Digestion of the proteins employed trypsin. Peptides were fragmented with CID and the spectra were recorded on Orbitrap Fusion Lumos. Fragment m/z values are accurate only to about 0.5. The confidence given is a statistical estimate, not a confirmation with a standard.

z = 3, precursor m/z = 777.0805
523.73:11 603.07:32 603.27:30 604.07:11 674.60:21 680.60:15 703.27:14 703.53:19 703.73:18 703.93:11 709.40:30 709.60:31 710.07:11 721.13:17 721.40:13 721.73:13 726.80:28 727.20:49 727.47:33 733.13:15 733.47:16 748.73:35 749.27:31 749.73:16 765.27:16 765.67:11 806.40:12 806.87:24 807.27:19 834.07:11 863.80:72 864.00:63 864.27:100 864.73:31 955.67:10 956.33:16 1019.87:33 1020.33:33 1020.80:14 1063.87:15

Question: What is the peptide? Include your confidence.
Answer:
1) [+304.2071]-NGFIQSLK[+304.2071]DDPSQSAN 0.99

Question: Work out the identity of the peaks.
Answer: 603.07 = y6 | 733.47 = y11++ | 748.73 = b8++ | 806.40 = b9++ | 863.80 = b10++ | 1020.33 = b13++ | 1063.87 = b14++ | 955.67 = y15++ or b12++

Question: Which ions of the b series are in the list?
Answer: b8, b9, b10, b13 and b14.

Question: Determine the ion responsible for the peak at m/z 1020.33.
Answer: The annotation at m/z 1020.33 is b13++, which stands for the first 13 residues (NGFIQSLKDDPSQ), charge 2+.

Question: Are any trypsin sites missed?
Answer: Yes, 1: after K8.

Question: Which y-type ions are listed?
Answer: y6 and y11.